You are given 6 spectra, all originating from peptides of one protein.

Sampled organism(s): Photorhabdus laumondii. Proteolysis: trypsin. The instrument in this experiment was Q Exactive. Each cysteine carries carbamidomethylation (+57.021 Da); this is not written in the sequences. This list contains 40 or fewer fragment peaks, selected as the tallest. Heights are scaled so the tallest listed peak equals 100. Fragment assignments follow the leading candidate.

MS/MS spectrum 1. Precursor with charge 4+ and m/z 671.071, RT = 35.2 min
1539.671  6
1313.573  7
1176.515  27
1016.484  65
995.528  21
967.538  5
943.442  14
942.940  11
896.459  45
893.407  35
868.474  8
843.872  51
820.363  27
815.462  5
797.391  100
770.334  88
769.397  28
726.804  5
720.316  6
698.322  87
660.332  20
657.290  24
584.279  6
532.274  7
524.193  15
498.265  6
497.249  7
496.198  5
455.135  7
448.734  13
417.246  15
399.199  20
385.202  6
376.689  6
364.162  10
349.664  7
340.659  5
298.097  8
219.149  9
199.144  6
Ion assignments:
ion	m/z
y3 +IER	417.246
y4 +D	532.274
y6 +GA	660.332
y7 +C	820.363
y9 +PV	1016.484
y10 +C	1176.515
y11 +H	1313.573
y11++	657.290
y13 +PE	1539.671
y13++	770.334
y14++ +F	843.872
y15++ +V	893.407
y16++ +V	942.940
b4	497.249
b5 +S	584.279
b6 +N	698.322
b6++	349.664
b7 +V	797.391
b7++	399.199
b8 +V	896.459
b8++	448.734
b9 +V	995.528
b9++	498.265
b6-H2O++	340.659
a7	769.397
a8	868.474
a9	967.538
int VV	199.144
int HC	298.097
int PEH	364.162
int PEHC	524.193
int PEHCPV	720.316
y16++ isotope	943.442
Match: RPQDSNVVVFPEHCPVCGADIER - almost certain, 99%

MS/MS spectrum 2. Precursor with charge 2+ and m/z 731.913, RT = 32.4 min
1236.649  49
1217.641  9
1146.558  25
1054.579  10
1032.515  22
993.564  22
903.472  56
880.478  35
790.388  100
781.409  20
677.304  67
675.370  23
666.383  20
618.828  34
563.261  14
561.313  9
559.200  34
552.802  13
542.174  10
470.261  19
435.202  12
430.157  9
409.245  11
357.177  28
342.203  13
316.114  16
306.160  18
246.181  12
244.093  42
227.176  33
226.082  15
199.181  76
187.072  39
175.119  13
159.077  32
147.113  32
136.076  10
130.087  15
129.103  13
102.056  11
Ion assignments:
ion	m/z
y1 +K	147.113
y2 +V	246.181
y3 +Y	409.245
y5 +KE	666.383
y6 +D	781.409
y7 +V	880.478
y8 +L	993.564
y9++ +Q	561.313
y10 +D	1236.649
y10++	618.828
y11++ +I	675.370
b2 +II	227.176
b3 +D	342.203
b4 +Q	470.261
b9	1054.579
b10 +Y	1217.641
y1-H2O	129.103
y1-NH3	130.087
y9-NH3++	552.802
a2	199.181
int DQ	244.093
int IDQ	357.177
imm E	102.056
imm Y	136.076
Match: IIDQLVDKEYVK - almost certain, 99%
Probably co-isolated: DAENEIINQEMR, charge 2, m/z 731.34; its peaks: y1 175.119, b2 187.072, y2 306.160, b3 316.114, b4 430.157, y3 435.202, b5 559.200, y4 563.261, y5 677.304, y6 790.388, y7 903.472, y8 1032.515, y9 1146.558

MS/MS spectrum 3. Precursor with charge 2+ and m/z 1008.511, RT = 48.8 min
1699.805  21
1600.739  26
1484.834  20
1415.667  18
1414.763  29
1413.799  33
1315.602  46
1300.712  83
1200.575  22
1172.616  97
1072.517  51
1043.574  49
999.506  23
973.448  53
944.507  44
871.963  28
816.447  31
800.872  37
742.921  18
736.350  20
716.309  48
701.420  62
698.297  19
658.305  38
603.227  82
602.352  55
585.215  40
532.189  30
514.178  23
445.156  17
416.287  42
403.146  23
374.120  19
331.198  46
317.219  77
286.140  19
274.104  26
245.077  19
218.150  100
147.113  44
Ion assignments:
ion	m/z
y1 +K	147.113
y2 +A	218.150
y3 +V	317.219
y4 +V	416.287
y6 +GE	602.352
y7 +V	701.420
y8 +D	816.447
y9 +Q	944.507
y10 +V	1043.574
y11 +E	1172.616
y12 +K	1300.712
y13 +L	1413.799
y14 +A	1484.834
y14++	742.921
y16++ +EE	871.963
b3 +SAD	274.104
b4 +E	403.146
b5 +E	532.189
b6 +A	603.227
b7 +L	716.309
b9 +KE	973.448
b10 +V	1072.517
b11 +Q	1200.575
b12 +D	1315.602
b12++	658.305
b14++ +VG	736.350
b15 +E	1600.739
b15++	800.872
b16 +V	1699.805
b5-H2O	514.178
b6-H2O	585.215
b7-H2O	698.297
precursor-H2O++	999.506
int DE	245.077
int VGE	286.140
int DEE	374.120
int ADEE	445.156
Match: SADEEALKEVQDVGEVVAK - almost certain, 99%

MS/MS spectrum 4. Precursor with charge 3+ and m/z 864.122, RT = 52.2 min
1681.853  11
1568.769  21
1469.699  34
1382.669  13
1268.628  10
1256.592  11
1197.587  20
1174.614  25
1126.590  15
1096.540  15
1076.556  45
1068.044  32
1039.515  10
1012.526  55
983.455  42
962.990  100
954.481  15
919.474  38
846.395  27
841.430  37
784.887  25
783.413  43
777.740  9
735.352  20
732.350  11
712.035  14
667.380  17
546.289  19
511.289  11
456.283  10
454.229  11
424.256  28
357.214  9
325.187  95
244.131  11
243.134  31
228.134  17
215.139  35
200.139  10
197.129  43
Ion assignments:
ion	m/z
y4	546.289
y6 +AD	732.350
y7 +N	846.395
y8 +H	983.455
y9 +L	1096.540
y10 +T	1197.587
y11 +A	1268.628
y12 +N	1382.669
y13 +S	1469.699
y13++	735.352
y14 +V	1568.769
y14++	784.887
y15 +I	1681.853
y15++	841.430
y17++ +GV	919.474
y18++ +S	962.990
y19++ +V	1012.526
y20++ +Q	1076.556
y22++ +PV	1174.614
y22+++	783.413
b2 +LE	243.134
y18-NH3++	954.481
y20-NH3++	1068.044
a2	215.139
int PV	197.129
int VQ-CO	200.139
int VQ	228.134
int VSG	244.131
int PVQ	325.187
int SGVI	357.214
int PVQV	424.256
int EPVQ	454.229
int PVQVS	511.289
Match: LEPVQVSGVIVSNATLHNADEIER - almost certain, 99%

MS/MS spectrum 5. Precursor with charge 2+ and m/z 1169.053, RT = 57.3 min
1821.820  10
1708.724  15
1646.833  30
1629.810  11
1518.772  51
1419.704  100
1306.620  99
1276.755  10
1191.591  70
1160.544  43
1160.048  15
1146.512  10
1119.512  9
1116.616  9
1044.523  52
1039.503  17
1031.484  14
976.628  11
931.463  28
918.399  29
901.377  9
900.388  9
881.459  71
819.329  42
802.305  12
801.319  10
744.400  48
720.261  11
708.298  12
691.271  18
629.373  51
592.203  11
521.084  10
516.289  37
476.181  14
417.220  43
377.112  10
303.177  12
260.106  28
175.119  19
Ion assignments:
ion	m/z
y1 +R	175.119
y2 +Q	303.177
y3 +N	417.220
y4 +V	516.289
y5 +I	629.373
y6 +D	744.400
y7 +H	881.459
y8 +Y	1044.523
y9 +F	1191.591
y10 +D	1306.620
y11 +I	1419.704
y12 +V	1518.772
y13 +Q	1646.833
y15++ +SQ	931.463
y17++ +TD	1039.503
y18++ +C	1119.512
b2 +VC	260.106
b4 +TD	476.181
b6 +SQ	691.271
b7 +Q	819.329
b8 +V	918.399
b9 +I	1031.484
b10 +D	1146.512
b14	1708.724
b15 +I	1821.820
y13-NH3	1629.810
b7-H2O	801.319
b7-NH3	802.305
b8-H2O	900.388
b8-NH3	901.377
precursor-H2O++	1160.048
precursor-NH3++	1160.544
int CTD	377.112
Match: VCTDSQQVIDFYHDIVNQR - almost certain, 99%

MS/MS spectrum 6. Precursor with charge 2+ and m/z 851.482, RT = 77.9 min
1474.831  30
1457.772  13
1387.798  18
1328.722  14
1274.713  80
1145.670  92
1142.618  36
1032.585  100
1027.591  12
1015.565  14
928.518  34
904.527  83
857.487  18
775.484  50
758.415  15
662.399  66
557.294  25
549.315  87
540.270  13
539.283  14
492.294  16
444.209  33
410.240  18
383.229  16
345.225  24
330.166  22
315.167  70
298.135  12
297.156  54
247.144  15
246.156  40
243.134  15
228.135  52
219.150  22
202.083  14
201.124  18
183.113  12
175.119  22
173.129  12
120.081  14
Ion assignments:
ion	m/z
y1 +R	175.119
y2 +A	246.156
y3 +V	345.225
y4 +F	492.294
y5 +G	549.315
y6 +L	662.399
y7 +I	775.484
y8 +E	904.527
y9 +Q	1032.585
y10 +L	1145.670
y11 +E	1274.713
y12 +L	1387.798
y13 +S	1474.831
b2 +IN	228.135
b3 +S	315.167
b5 +LE	557.294
y9-NH3	1015.565
b3-H2O	297.156
b4-H2O	410.240
b5-H2O	539.283
b5-NH3	540.270
int SL-CO	173.129
int SL-H2O	183.113
int SL	201.124
int NS	202.083
int LE	243.134
int SLE	330.166
int NSLE	444.209
imm F	120.081
Match: INSLELQEILGFVAR - almost certain, 99%
Probably co-isolated: FVESVDVAVNLGIDAR, charge 2, m/z 852.45; its peaks: b2 247.144, y7 758.415, y8 857.487, y9 928.518, y10 1027.591, y11 1142.618, y13 1328.722, y14 1457.772

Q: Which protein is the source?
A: DNA ligase (ligA, Q7MBH2).

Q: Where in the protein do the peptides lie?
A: VCTDSQQVIDFYHDIVNQR (259-277), INSLELQEILGFVAR (291-305), LEPVQVSGVIVSNATLHNADEIER (343-366), RPQDSNVVVFPEHCPVCGADIER (395-417), IIDQLVDKEYVK (458-469), SADEEALKEVQDVGEVVAK (540-558).

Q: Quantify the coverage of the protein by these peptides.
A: That is 112 of 672 residues, so 17%.